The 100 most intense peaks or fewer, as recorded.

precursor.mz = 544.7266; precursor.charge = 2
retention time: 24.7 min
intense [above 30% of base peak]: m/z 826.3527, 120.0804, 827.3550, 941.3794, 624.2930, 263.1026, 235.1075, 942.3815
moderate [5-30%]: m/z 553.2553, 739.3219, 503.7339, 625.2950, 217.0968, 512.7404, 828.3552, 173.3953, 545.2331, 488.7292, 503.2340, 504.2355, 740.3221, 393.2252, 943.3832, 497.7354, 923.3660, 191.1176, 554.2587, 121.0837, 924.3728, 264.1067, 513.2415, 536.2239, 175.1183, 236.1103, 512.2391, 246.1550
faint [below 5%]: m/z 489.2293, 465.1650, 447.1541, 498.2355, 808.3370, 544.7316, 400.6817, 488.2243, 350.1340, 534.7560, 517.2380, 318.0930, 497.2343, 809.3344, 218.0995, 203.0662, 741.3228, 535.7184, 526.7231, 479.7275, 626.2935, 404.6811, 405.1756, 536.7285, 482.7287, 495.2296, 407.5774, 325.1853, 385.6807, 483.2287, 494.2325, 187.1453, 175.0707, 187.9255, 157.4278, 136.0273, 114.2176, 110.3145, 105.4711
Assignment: FDSDAC(cam)FAR, probability 99%
PTMs: carbamidomethylation on C6; Monoisotopic mass: 1087.4393 Da; Mass error: -0.6 ppm; Intensity explained: 74%; Bond coverage: 8 of 8; Source protein: Trehalase (FEAC_05640, A0A0D8FX71); Precursor neutral mass: 1087.439 Da; Order not fixed by the main ion series: none
Fragment ions:
mz,ion
826.3527,y7
120.0804,F immonium
827.3550,y7 13C
941.3794,y8
624.2930,y5
263.1026,b2
235.1075,a2
942.3815,y8 13C
553.2553,y4
739.3219,y6
625.2950,y5 13C
828.3552,y7 13C2
740.3221,y6 13C
393.2252,y3
943.3832,y8 13C2
923.3660,y8-H2O
554.2587,y4 13C
121.0837,F immonium 13C
924.3728,y8-H2O 13C
264.1067,b2 13C
175.1183,y1
236.1103,a2 13C
246.1550,y2
465.1650,b4
447.1541,b4-H2O
808.3370,y7-H2O
544.7316,parent++
350.1340,b3
318.0930,int DSD
809.3344,y7-H2O 13C
203.0662,int DS
741.3228,y6 13C2
535.7184,parent-H2O++
626.2935,y5 13C2
175.0707,int DS-CO

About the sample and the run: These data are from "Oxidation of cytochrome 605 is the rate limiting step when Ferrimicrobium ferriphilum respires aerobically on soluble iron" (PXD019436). This sample is of Ferrimicrobium acidiphilum DSM 19497 origin. The protease here was trypsin. Data were collected with HCD fragmentation on Orbitrap Fusion.